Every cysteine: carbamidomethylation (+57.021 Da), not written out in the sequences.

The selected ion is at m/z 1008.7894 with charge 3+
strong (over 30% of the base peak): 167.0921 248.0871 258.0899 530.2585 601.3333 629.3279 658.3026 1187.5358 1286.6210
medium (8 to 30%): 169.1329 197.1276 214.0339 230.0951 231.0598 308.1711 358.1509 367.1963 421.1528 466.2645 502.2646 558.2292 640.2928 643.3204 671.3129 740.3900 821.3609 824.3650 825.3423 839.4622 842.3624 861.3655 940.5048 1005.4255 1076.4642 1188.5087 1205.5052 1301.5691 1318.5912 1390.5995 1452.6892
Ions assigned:
ion	m/z
b6	629.33
int PPTAY	530.26
b13	1286.62
int PC	258.09
a6	601.33
y11	1205.51
int PPTA	367.20
a2	169.13
b2	197.13
int PC-CO	230.10
b8	839.46
y8	842.36
b5	466.26
int PCY	421.15
b9	940.50
y10	1076.46
y15-NH3 2+	861.37
y9	1005.43
y12	1318.59
y12-NH3	1301.57
y8-NH3	825.34
ID: VPPTAYPLTGSSDPCYIEAYHLADTNDG (probable, 90%)
Formula: C133H194N32O47S; Calculated mass: 3023.3495 Da; Precursor mass error: -1.0 ppm; Share of listed intensity explained: 60%; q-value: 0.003; Observed mass: 3023.346 Da; Specificity: one end was not made by the enzyme; Order taken from the database: V1-P2, P3-A5, P7-L8, G10-D13, P14-Y16, H21-G28

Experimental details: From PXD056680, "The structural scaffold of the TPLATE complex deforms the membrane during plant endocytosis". The analysed material came from Arabidopsis thaliana. Enzyme used for proteolysis: trypsin.